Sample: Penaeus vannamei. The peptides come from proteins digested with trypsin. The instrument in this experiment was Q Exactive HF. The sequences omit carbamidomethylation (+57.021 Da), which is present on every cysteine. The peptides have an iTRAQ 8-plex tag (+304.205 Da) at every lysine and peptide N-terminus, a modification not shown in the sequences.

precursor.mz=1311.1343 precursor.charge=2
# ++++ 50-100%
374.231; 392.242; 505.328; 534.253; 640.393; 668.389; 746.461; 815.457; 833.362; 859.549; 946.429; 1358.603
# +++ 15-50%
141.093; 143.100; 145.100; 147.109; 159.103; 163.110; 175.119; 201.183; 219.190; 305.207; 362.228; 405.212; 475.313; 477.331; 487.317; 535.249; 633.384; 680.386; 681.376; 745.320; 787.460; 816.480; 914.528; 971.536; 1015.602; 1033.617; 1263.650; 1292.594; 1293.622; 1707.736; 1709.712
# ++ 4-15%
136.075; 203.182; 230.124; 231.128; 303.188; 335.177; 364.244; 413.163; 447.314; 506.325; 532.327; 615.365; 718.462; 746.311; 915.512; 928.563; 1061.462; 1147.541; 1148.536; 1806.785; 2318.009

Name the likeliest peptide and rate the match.
SLYFVGYEPAEDIPSDETER - 99%

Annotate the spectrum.
175.12 → y1
405.21 → y3
534.25 → y4
833.36 → y7
946.43 → y8
1061.46 → y9
1358.60 → y12
1707.74 → y15
1806.79 → y16
392.24 → b1
505.33 → b2
668.39 → b3
815.46 → b4
914.53 → b5
971.54 → b6
1263.65 → b8
487.32 → b2-H2O
364.24 → a1
477.33 → a2
640.39 → a3
787.46 → a4
413.16 → int PAED
136.08 → immonium Y

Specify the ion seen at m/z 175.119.
The signal at m/z 175.119 is annotated y1: the last residue (R), charge 1+.

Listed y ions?
y1, y3, y4, y7, y8, y9, y12, y15 and y16.

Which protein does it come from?
Lactoylglutathione lyase (C7M84_005519, A0A423THJ4), residues 170 to 189.